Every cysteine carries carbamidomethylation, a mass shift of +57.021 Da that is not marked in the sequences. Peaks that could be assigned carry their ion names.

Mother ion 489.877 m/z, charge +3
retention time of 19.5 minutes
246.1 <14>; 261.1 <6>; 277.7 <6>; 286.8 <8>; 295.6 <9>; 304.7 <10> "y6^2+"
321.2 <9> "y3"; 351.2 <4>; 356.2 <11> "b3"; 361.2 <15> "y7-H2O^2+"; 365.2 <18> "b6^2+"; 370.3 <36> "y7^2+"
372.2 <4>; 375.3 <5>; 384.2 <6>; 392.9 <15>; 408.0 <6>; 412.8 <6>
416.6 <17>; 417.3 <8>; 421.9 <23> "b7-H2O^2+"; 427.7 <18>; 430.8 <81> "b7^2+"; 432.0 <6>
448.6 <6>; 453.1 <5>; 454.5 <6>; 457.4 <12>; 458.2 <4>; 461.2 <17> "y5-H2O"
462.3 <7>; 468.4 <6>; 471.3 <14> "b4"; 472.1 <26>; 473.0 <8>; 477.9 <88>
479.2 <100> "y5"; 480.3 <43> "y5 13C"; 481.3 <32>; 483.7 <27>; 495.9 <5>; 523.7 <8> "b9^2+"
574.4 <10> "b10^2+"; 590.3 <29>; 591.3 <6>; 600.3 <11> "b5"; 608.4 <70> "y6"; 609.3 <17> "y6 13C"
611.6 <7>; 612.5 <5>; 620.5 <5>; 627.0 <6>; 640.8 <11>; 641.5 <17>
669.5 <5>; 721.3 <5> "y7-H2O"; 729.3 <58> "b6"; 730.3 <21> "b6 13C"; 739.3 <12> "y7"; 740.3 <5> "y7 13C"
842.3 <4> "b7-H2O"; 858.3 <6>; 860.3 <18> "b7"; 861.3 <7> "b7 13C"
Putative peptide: FHADEEMEGTSSK
Confidence: secure, 99%
Elemental formula: C60H90N16O25S
Calculated mass: 1466.5984 Da
Bonds covered: 8 of 12
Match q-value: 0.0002
Observed mass: 1466.609 Da

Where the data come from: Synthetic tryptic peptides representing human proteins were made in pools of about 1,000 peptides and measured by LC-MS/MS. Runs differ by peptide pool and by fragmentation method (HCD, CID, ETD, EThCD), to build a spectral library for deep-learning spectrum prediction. Sample details: run type: standard; material: synthetic tryptic peptide pool. Instrument and fragmentation method: Orbitrap Fusion ETD, CID. The fragment scans are low resolution (about ±0.5 m/z). The sample consists of synthetic peptides.